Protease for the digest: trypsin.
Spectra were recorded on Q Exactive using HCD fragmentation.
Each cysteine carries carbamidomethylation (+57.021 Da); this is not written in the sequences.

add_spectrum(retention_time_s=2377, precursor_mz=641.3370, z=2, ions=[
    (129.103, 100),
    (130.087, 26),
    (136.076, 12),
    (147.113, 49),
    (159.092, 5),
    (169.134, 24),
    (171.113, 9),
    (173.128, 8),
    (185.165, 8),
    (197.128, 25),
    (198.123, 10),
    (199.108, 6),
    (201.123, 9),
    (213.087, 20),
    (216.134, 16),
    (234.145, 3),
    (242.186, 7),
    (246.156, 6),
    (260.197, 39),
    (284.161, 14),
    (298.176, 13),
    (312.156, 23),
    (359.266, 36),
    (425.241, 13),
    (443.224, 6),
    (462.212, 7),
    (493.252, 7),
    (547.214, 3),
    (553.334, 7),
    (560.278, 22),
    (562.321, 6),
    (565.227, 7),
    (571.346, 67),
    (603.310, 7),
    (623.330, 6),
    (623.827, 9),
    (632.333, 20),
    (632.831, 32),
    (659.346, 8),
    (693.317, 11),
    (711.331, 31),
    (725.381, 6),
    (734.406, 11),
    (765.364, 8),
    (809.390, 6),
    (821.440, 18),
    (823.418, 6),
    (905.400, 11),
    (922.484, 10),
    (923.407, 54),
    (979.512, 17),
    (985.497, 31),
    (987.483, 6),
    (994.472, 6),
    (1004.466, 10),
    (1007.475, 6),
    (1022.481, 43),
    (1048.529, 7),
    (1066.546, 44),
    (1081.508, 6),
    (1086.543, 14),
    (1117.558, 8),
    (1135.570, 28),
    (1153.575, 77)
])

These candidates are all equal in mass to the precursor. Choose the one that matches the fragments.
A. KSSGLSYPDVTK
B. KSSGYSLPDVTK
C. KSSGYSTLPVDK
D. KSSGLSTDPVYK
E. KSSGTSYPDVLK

Answer E: KSSGTSYPDVLK. Per candidate, the matched b and y ions number 8 for A, 7 for B, 9 for C, 8 for D and 16 for E.

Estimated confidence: confident
Ion assignments:
| m/z | ion |
|---|---|
| 129.103 | y1-H2O |
| 130.087 | y1-NH3 |
| 136.076 | imm. Y |
| 147.113 | y1 |
| 198.123 | b2-H2O |
| 199.108 | b2-NH3 |
| 213.087 | internal-PD |
| 216.134 | b2 |
| 242.186 | y2-H2O |
| 260.197 | y2 |
| 312.156 | internal-PDV |
| 359.266 | y3 |
| 425.241 | internal-PDVL |
| 443.224 | b5-H2O |
| 462.212 | b9^2 |
| 553.334 | y5-H2O |
| 571.346 | y5 |
| 632.333 | prec-H2O^2 |
| 632.831 | prec-NH3^2 |
| 693.317 | b7-H2O |
| 711.331 | b7 |
| 734.406 | y6 |
| 821.440 | y7 |
| 905.400 | b9-H2O |
| 922.484 | y8 |
| 923.407 | b9 |
| 979.512 | y9 |
| 1004.466 | b10-H2O |
| 1022.481 | b10 |
| 1048.529 | y10-H2O |
| 1066.546 | y10 |
| 1117.558 | b11-H2O |
| 1135.570 | b11 |
| 1153.575 | y11 |